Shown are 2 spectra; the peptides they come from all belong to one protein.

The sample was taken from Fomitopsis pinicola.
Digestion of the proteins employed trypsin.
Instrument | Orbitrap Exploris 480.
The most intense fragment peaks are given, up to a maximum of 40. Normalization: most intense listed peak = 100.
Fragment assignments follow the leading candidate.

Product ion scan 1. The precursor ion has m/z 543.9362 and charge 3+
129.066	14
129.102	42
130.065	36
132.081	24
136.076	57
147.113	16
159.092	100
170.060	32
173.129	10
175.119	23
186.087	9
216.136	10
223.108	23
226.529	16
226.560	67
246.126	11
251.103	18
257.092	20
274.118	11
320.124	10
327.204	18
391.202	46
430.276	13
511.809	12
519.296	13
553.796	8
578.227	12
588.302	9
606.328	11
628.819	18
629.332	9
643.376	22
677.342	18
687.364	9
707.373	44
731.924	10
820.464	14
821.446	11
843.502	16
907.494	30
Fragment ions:
y1 +K: 147.113
y3 +PM[Oxidation]: 391.202
y4 +K: 519.296
y5 +S: 606.328
y6 +T: 707.373
y7 +L: 820.464
y8 +S: 907.494
y10^2 +AQ: 553.796
b2 +WS: 274.118
y1-H2O: 129.102
y3-CH4SO: 327.204
y6-CH4SO: 643.376
a2: 246.126
internal SK: 216.136
internal SY-CO: 223.108
internal SY: 251.103
Y immonium: 136.076
W immonium: 159.092
Candidates, best first:
* WSSYAQSLTSKPM[Oxidation]K: almost certain, 99%

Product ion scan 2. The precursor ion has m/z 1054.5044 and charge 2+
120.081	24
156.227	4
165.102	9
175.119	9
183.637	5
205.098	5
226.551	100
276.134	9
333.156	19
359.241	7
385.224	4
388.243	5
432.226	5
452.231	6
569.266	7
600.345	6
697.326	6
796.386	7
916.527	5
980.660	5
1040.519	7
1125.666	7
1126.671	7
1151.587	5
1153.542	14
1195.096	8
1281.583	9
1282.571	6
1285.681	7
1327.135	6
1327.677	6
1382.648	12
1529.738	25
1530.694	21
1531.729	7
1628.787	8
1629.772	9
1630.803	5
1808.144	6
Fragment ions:
y1 +R: 175.119
y5: 569.266
y6 +Q: 697.326
y7 +V: 796.386
y10 +NGW: 1153.542
y11 +Q: 1281.583
y12 +T: 1382.648
y13 +F: 1529.738
y14 +V: 1628.787
b2 +FQ: 276.134
b3 +G: 333.156
internal QGFV: 432.226
F immonium: 120.081
Candidates, best first:
* FQGFVFTQNGWVQSYGSR: almost certain, 99%

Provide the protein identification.
5-methyltetrahydropteroyltriglutamate--homocysteine S-methyltransferase (FOMPIDRAFT_1022298, S8EFF6, Fomitopsis schrenkii).

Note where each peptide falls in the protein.
FQGFVFTQNGWVQSYGSR (508-525), WSSYAQSLTSKPMK (546-559).

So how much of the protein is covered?
4% of the sequence (32 out of 765 residues).